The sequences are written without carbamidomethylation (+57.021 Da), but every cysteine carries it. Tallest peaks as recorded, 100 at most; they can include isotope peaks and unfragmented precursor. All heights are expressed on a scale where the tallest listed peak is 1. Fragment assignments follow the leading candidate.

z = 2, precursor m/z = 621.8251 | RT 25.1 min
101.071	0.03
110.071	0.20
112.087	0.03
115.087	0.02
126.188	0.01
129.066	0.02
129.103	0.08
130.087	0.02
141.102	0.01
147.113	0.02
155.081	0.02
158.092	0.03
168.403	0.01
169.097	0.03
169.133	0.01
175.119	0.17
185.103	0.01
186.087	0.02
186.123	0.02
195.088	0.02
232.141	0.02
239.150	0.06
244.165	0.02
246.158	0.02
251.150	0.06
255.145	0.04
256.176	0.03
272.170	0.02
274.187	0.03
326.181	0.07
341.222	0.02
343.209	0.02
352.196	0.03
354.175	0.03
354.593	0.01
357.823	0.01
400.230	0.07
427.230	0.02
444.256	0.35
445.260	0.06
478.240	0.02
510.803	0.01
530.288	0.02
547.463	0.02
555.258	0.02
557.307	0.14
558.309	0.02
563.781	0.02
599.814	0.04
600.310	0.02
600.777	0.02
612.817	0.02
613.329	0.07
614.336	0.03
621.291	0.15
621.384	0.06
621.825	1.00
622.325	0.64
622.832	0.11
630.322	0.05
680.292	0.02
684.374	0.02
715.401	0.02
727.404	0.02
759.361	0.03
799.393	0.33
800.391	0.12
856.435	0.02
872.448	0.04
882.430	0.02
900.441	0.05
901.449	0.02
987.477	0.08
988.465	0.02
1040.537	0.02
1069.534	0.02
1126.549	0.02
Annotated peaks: precursor(2+) (621.825), precursor(2+)+i (622.325), y4 (444.256), b7 (799.393), y1 (175.119), b7+i (800.391), precursor(2+)+2i (622.832), y9 (987.477), b5 (613.329), y3-NH3 (326.181), b2-NH3 (239.150), y4+i (445.260), y6 (630.322), b8 (900.441), y8 (872.448), b2 (256.176), b3-NH3 (354.175), y1-NH3 (158.092), y7 (759.361), R-NH3 immonium (112.087), int PA (169.097), b5+i (614.336), y10-NH3(2+) (563.781), y3 (343.209), y10-NH3 (1126.549), b8-H2O (882.430), precursor-H2O(2+) (612.817), y4-NH3 (427.230), b8+i (901.449), b6 (684.374), y2 (246.158), int PA-CO (141.102)
First choice: VRDIEADTPAR (prob. 99%)
Molecular formula: C51H87N17O19; Precursor mass error: -0.6 ppm; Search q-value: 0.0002; Residues the ladder does not order: V1-R2

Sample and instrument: The digestion used trypsin. Fragmentation: HCD; instrument: Q Exactive HF.